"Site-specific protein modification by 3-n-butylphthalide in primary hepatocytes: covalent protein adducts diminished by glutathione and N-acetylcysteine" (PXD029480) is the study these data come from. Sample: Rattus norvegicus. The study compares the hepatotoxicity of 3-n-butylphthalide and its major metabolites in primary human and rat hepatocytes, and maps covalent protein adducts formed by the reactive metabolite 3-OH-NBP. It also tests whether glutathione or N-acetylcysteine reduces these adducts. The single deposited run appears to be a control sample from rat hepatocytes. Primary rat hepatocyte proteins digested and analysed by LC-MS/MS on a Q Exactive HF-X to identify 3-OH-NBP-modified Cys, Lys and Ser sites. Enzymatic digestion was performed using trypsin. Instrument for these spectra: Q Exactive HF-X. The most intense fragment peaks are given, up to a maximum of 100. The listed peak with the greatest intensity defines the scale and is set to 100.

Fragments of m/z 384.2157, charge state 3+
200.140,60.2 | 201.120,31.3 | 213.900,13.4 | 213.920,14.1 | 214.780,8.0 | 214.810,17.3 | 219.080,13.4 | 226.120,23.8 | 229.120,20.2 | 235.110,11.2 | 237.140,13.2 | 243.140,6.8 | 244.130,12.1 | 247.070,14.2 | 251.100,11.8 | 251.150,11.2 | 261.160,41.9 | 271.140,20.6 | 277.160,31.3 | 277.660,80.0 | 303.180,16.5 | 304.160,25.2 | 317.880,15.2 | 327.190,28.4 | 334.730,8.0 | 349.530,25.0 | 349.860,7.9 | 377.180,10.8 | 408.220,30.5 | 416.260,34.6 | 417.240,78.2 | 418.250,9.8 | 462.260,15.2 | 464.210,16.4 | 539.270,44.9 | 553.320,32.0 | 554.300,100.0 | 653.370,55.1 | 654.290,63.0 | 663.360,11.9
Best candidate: NLGNVVHIER (prob. 0.99)
PTMs: none; Bond coverage: 5 of 9; Observed mass: 1149.625 Da; Peptide ends: one end was not made by the enzyme; Stretches of unproven order: N1-L2, G3-V5, E9-R10
Peak identities: y2 (304.16), y3 (417.24), y4 (554.30), y4++ (277.66), y5 (653.37), y5++ (327.19), y8++ (462.26), a2 (200.14), HI internal (251.15), GNV internal (271.14)